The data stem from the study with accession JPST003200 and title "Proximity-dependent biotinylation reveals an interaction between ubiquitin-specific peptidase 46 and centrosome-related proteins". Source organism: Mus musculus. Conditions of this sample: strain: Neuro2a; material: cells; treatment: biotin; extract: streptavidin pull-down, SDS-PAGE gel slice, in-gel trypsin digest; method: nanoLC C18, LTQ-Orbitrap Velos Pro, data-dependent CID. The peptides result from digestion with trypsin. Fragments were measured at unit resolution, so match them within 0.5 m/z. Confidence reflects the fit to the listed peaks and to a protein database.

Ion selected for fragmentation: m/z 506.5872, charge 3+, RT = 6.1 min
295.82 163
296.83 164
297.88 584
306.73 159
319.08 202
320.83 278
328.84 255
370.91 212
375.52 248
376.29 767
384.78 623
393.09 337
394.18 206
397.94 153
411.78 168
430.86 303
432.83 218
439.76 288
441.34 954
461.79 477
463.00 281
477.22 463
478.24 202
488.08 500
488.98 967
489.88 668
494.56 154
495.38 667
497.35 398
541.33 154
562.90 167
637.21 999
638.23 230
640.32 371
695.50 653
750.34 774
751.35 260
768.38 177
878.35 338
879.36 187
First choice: KGAHFVQLC(cam)C(pam)QR (more likely than not)
Observed mass: 1516.740 Da
Peak assignments:
637.21 → y4
441.34 → b8++
750.34 → y5
695.50 → y11++
384.78 → b7++
477.22 → y3
640.32 → b6
878.35 → y6
439.76 → y6++
320.83 → b6++
751.35 → y5 isotope
638.23 → y4 isotope
478.24 → y3 isotope
319.08 → y4++
879.36 → y6 isotope
768.38 → b7
562.90 → y8++
541.33 → b5